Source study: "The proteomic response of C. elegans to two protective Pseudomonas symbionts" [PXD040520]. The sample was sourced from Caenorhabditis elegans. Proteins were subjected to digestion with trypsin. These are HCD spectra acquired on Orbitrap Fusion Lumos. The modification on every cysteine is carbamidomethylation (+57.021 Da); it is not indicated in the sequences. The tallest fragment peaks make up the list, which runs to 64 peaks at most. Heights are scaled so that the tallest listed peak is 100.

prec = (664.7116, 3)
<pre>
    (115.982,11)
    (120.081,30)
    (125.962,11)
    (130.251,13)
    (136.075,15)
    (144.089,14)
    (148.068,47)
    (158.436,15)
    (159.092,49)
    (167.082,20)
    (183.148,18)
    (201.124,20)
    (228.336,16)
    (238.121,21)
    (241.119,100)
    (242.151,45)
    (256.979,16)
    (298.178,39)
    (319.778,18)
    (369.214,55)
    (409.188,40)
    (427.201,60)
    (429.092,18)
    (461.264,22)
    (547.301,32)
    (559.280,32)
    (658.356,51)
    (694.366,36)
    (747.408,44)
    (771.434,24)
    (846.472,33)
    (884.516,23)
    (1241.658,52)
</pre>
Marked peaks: 559.280 = y5 | 658.356 = y6 +V | 771.434 = y7 +I | 884.516 = y8 +L | 1241.658 = y11 +PME | 242.151 = b2 +LQ | 298.178 = int(IPS)
Assignment: LQIPSIVPMELIVEASPR
How sure: 90%
Matched intensity: 26%; Bond coverage: 6 of 17; Protein match: Serine/threonine-protein phosphatase 2A regulatory subunit sur-6 (sur-6, G5EDR3); Residues: 192-209; Neutral mass: 1991.113 Da; Residues the ladder does not order: L1-Q2, I3-V7, P8-E10, E14-R18